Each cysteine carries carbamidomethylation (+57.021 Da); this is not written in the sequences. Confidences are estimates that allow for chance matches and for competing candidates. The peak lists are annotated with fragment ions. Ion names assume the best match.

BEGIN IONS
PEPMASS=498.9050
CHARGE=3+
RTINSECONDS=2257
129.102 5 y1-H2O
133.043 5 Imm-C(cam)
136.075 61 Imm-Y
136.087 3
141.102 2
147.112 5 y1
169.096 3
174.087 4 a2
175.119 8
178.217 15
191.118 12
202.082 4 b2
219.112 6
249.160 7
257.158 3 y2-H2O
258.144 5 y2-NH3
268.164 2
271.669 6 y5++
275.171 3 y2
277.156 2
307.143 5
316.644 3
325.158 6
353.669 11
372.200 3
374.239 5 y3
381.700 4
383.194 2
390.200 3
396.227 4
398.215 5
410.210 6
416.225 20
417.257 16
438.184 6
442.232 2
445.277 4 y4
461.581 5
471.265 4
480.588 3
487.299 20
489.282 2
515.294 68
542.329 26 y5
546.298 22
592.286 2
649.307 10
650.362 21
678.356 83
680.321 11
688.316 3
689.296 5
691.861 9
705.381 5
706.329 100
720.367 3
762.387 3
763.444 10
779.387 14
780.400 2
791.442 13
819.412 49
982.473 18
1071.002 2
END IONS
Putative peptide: NSAK(+114.04)DCYPAVQK [0.99]
Molecular formula: C62H99N19O22S; Bonds covered: 6 of 11; Taxon: Homo sapiens; Precursor neutral mass: 1493.693 Da; Order not shown by the fragments: N1-S2, A3-Y7

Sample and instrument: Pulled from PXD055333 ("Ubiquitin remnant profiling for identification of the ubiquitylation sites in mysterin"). organism=Homo sapiens. Conditions of this sample: strain: HEK293T; material: cells; genotype: mysterin RING finger mutant (H4014N) overexpression; extract: K-ε-GG ubiquitin remnant peptide enrichment. Digested with trypsin. Recorded with HCD fragmentation (instrument: Orbitrap Fusion Lumos).